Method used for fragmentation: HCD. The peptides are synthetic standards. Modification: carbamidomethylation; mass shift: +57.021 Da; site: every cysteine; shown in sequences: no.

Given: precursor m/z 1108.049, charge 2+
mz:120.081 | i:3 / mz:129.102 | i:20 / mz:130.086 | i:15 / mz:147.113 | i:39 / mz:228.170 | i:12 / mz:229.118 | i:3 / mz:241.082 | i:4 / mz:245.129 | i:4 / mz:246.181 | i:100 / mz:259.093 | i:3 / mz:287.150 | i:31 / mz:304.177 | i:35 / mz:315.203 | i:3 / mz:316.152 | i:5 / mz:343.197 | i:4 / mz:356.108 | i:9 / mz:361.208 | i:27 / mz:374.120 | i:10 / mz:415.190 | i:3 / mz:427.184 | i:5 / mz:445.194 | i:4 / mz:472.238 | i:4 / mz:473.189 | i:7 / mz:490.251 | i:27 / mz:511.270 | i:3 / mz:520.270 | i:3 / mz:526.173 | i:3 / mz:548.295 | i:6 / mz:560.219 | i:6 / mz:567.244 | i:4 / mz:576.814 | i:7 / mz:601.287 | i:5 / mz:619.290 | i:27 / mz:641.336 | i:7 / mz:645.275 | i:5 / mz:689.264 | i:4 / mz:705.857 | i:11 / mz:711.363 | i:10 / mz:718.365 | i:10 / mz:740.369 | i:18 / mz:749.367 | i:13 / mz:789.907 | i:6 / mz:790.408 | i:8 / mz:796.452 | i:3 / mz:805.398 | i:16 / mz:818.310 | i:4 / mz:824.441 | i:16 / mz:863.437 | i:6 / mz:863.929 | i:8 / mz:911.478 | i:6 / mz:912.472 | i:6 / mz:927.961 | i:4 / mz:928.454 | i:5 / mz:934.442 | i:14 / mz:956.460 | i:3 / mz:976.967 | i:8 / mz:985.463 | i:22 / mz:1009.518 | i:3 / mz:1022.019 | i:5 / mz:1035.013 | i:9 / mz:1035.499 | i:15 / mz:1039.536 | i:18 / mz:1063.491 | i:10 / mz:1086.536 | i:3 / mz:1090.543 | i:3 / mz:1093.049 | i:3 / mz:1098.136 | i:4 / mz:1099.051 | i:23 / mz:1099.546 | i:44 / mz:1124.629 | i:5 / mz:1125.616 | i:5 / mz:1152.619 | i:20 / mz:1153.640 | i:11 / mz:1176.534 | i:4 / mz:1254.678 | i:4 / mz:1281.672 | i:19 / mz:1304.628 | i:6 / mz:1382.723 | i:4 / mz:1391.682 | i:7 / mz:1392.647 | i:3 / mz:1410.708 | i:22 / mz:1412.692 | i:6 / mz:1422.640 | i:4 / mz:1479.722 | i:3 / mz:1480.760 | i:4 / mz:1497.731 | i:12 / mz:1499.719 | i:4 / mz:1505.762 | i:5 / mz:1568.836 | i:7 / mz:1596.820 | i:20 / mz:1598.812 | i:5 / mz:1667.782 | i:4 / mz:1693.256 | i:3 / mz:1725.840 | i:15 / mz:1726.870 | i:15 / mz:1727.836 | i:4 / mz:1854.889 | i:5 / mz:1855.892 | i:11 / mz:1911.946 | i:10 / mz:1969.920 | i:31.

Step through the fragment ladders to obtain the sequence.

The precursor, m/z 1108.049 with charge state 2+, has neutral mass 2214.083 Da.

Start at 19.018 (water plus a proton) and follow the y series from the C-terminus:
y1 147.113: +128.095 = K
y2 246.181: +99.068 = V
y3 361.208: +115.027 = D
y4 490.251: +129.043 = E
y5 619.290: +129.039 = E
y6 718.365: +99.075 = V
y7 805.398: +87.033 = S
y8 934.442: +129.044 = E
y9 1063.491: +129.049 = E
y11 1304.628: +241.137 = possibly L/I + Q (order not shown)
y(n) 1911.946: +607.318 = a stretch that the mass alone does not identify
From the final y ion to the whole peptide (MH+): 303.14 = possibly M(+15.99) + R (order not shown)

b series, N-terminal residue first, counted from a proton (1.007):
b2 304.177: +303.170 = possibly F + R (order not shown)
b4 548.295: +244.118 = possibly F + P, or L/I + M (order not shown)
b5 711.363: +163.068 = Y
b6 824.441: +113.078 = L/I
b7 911.478: +87.037 = S
b8 1039.536: +128.058 = Q
b9 1152.619: +113.083 = L/I
b10 1281.672: +129.053 = E
b11 1410.708: +129.036 = E
b12 1497.731: +87.023 = S
b14 1725.840: +228.109 = possibly D + L/I, or E + V, or M + P (order not shown)
b15 1854.889: +129.049 = E
b16 1969.920: +115.031 = D
From the last b ion to the whole peptide (MH+, less water): 227.16 = possibly K + V (order not shown)

Putting the steps together: (303.170 Da)(244.118 Da)YLSQLEESVEEDVK. This is not a full sequence. Any L could be I.

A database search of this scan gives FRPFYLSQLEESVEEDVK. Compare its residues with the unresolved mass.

303.170 Da is FR, whose residues add up to 303.170.
244.118 Da is PF, whose residues add up to 244.121.
Whole peptide: calculated 2214.084 Da, measured 2214.083.

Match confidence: 0.99
Matched peaks: 120.08 = immonium F | 129.10 = y1-H2O | 130.09 = y1-NH3 | 147.11 = y1 | 228.17 = y2-H2O | 229.12 = int(VE) | 241.08 = int(EE-H2O) | 245.13 = int(PF) | 246.18 = y2 | 259.09 = int(EE) | 287.15 = b2-NH3 | 304.18 = b2 | 316.15 = int(ESV) | 343.20 = y3-H2O | 356.11 = int(EED-H2O) | 361.21 = y3 | 374.12 = int(EED) | 445.19 = int(EESV) | 472.24 = y4-H2O | 473.19 = int(VEED) | 490.25 = y4 | 548.30 = b4 | 576.81 = b9^2 | 601.29 = y5-H2O | 619.29 = y5 | 641.34 = b10^2 | 705.86 = b11^2 | 711.36 = b5 | 718.37 = y6 | 740.37 = b12-H2O^2 | 749.37 = b12^2 | 789.91 = b13-H2O^2 | 790.41 = b13-NH3^2 | 796.45 = a6 | 805.40 = y7 | 824.44 = b6 | 863.44 = b14^2 | 911.48 = b7 | 927.96 = b15^2 | 934.44 = y8 | 956.46 = y16^2 | 976.97 = b16-NH3^2 | 985.46 = b16^2 | 1035.01 = b17^2 | 1039.54 = b8 | 1063.49 = y9 | 1099.05 = prec-H2O^2 | 1099.55 = prec-NH3^2 | 1124.63 = a9 | 1152.62 = b9 | 1281.67 = b10 | 1304.63 = y11 | 1410.71 = b11 | 1479.72 = b12-H2O | 1497.73 = b12 | 1596.82 = b13 | 1667.78 = y14 | 1725.84 = b14 | 1854.89 = b15 | 1855.89 = b15 M+1 | 1911.95 = y16 | 1969.92 = b16